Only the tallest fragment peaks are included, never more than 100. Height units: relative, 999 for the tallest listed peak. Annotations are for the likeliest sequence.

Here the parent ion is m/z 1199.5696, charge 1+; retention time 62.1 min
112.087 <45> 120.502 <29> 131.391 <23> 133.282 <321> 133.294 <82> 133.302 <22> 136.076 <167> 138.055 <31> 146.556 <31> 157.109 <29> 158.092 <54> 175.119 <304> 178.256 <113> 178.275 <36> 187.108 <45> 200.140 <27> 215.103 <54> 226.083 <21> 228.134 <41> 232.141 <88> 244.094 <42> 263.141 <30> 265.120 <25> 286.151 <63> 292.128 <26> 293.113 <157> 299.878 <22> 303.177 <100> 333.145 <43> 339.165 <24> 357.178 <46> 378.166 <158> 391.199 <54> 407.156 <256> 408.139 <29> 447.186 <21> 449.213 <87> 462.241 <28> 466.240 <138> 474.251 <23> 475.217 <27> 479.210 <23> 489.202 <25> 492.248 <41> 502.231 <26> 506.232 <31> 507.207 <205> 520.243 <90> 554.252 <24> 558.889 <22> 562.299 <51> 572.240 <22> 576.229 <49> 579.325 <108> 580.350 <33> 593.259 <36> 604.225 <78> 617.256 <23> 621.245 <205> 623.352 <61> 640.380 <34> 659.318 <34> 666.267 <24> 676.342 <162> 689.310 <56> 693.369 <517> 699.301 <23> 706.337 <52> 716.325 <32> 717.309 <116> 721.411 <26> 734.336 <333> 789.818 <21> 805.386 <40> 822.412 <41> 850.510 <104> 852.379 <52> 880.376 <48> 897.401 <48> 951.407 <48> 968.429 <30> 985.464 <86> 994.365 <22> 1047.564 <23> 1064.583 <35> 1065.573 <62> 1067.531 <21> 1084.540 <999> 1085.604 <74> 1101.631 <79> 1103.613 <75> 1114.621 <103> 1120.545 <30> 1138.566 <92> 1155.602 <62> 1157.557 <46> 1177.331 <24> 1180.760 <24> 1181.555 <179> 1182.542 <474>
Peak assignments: 175.119 y1, 232.141 y2, 303.177 y3, 466.240 y4, 579.325 y5, 693.369 y6, 822.412 y7, 985.464 y8, 1084.540 y9, 215.103 b2, 378.166 b3, 507.207 b4, 621.245 b5, 734.336 b6, 897.401 b7, 968.429 b8, 157.109 y1-H2O, 562.299 y5-NH3, 676.342 y6-NH3, 805.386 y7-NH3, 604.225 b5-NH3, 716.325 b6-H2O, 717.309 b6-NH3, 880.376 b7-NH3, 951.407 b8-NH3, 187.108 a2, 479.210 a4, 593.259 a5, 706.337 a6, 1181.555 precursor-H2O, 1182.542 precursor-NH3, 200.140 int. NL-CO, 226.083 int. EN-H2O, 228.134 int. NL, 244.094 int. EN, 263.141 int. VY, 265.120 int. YE-CO, 292.128 int. YAG, 293.113 int. YE, 339.165 int. ENL-H2O, 357.178 int. ENL, 391.199 int. NLY, 407.156 int. YEN, 520.243 int. YENL, 112.087 R-NH3 immonium, 136.076 Y immonium
Suggested sequence: DVYENLYAGR
Est. probability: 99%
PTMs: none
Cleavages seen: 9 of 9
Residues the ladder does not order: none

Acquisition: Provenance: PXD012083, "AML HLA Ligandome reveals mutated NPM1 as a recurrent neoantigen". The analysed material came from Homo sapiens. Sample details: clinical group: acute myeloid leukemia; extract: HLA-bound peptides (immunoprecipitation). The peptides under study were measured in the absence of a protease digestion step. Fragmentation technique: HCD.